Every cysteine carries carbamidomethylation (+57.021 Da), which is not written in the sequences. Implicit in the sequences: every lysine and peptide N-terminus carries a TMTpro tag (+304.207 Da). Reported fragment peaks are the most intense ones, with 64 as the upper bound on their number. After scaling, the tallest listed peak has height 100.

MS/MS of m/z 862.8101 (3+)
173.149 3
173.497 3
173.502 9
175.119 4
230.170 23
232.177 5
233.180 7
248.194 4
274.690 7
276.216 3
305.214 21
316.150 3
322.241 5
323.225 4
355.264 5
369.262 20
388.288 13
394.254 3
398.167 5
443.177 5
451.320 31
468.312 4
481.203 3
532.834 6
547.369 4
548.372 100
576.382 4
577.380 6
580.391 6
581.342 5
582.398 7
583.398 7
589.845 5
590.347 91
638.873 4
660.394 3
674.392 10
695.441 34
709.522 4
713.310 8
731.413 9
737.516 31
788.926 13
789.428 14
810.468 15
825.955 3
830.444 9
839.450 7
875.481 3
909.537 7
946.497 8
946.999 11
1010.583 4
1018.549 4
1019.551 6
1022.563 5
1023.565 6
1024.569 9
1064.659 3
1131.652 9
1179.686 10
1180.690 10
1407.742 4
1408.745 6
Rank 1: KPTEDPANDTVDFPK [firm, 99%]
Modified residues: only the fixed ones
Chemical formula: C97[13C]21H187N21[15N]6O36
Matched intensity: 73%
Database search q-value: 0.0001
Residues whose order the peaks leave open: P2-T3
Assignments:
173.149 3 ?
173.497 3 ?
173.502 9 ?
175.119 4 ?
230.170 23 ?
232.177 5 ?
233.180 7 ?
248.194 4 ?
274.690 7 y2²⁺
276.216 3 ?
305.214 21 cleaved tag
316.150 3 internal-DTV
322.241 5 ?
323.225 4 ?
355.264 5 ?
369.262 20 b1²⁺
388.288 13 ?
394.254 3 ?
398.167 5 internal-DPAN
443.177 5 internal-PTED
451.320 31 y1
468.312 4 b3²⁺
481.203 3 ?
532.834 6 b4²⁺
547.369 4 ?
548.372 100 y2
576.382 4 ?
577.380 6 ?
580.391 6 ?
581.342 5 b5-H2O²⁺
582.398 7 ?
583.398 7 ?
589.845 5 ?
590.347 91 b5²⁺
638.873 4 b6²⁺
660.394 3 ?
674.392 10 b7²⁺
695.441 34 y3
709.522 4 a1
713.310 8 ?
731.413 9 b8²⁺
737.516 31 b1
788.926 13 b9²⁺
789.428 14 b9²⁺ isotope
810.468 15 y4
825.955 3 ?
830.444 9 b10-H2O²⁺
839.450 7 b10²⁺
875.481 3 ?
909.537 7 y5
946.497 8 b12²⁺
946.999 11 b12²⁺ isotope
1010.583 4 y6
1018.549 4 ?
1019.551 6 ?
1022.563 5 ?
1023.565 6 ?
1024.569 9 ?
1064.659 3 b4
1131.652 9 ?
1179.686 10 b5
1180.690 10 b5 isotope
1407.742 4 y10
1408.745 6 y10 isotope

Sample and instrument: The sample material stems from Rattus norvegicus. The sample: material: whole brain. enzyme=trypsin. Fragmentation by HCD; spectra measured on Orbitrap Fusion.